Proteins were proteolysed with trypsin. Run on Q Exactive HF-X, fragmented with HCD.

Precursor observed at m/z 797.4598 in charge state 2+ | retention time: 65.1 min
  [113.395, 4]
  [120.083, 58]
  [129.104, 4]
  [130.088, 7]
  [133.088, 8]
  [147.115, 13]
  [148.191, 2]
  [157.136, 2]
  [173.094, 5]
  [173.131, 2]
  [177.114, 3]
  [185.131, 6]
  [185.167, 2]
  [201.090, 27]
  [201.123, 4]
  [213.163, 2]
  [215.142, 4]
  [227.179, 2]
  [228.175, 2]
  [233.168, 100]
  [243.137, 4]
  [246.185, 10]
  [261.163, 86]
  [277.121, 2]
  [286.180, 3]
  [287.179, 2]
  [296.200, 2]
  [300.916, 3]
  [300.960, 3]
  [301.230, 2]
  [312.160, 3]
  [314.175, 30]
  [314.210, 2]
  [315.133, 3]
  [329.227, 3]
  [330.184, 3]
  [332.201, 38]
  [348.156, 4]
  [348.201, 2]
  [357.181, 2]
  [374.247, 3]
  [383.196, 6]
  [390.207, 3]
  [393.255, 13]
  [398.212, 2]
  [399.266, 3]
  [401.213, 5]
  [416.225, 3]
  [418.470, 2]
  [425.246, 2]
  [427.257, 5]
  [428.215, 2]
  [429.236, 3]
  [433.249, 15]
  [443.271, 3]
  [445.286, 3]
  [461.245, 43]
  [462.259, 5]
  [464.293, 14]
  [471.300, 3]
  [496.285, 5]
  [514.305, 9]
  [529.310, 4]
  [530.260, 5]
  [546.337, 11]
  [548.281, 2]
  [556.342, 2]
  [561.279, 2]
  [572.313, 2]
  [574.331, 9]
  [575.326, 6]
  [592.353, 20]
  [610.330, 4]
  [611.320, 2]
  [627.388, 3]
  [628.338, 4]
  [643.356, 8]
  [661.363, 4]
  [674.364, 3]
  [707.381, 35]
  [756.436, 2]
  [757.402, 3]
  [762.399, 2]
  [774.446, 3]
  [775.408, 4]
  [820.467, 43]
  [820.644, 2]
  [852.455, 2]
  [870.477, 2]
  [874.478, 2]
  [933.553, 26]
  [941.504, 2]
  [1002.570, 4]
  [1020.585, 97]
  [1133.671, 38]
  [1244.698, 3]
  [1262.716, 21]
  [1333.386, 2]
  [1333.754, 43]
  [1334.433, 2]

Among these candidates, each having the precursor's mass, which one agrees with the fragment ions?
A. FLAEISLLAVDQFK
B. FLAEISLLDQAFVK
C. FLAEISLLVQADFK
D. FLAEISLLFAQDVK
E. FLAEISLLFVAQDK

Option B.

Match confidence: 0.99
Peak identities: {"a2": 233.168, "y9": 1020.585, "b2": 261.163, "Imm-F": 120.083, "y12": 1333.754, "y7": 820.467, "b4": 461.245, "y10": 1133.671, "b3": 332.201, "y6": 707.381, "int. LAE": 314.175, "int. AE": 201.090, "y8": 933.553, "y11": 1262.716, "y5": 592.353, "a4": 433.249, "y4": 464.293, "y3": 393.255, "y1": 147.115, "a5": 546.337, "y2": 246.185, "b5": 574.331, "b6-H2O": 643.356, "y1-NH3": 130.088, "int. LA": 185.131, "y5-NH3": 575.326, "int. AE-CO": 173.094, "b6": 661.363, "y1-H2O": 129.104, "b9": 1002.570, "int. EI": 243.137, "int. EI-CO": 215.142, "y11-H2O": 1244.698, "int. DQA": 315.133, "b7": 774.446, "int. LA-CO": 157.136, "int. ISL-H2O": 296.200, "b7-H2O": 756.436, "int. LDQ": 357.181, "int. ISL": 314.210, "y2-H2O": 228.175, "int. LL": 227.179}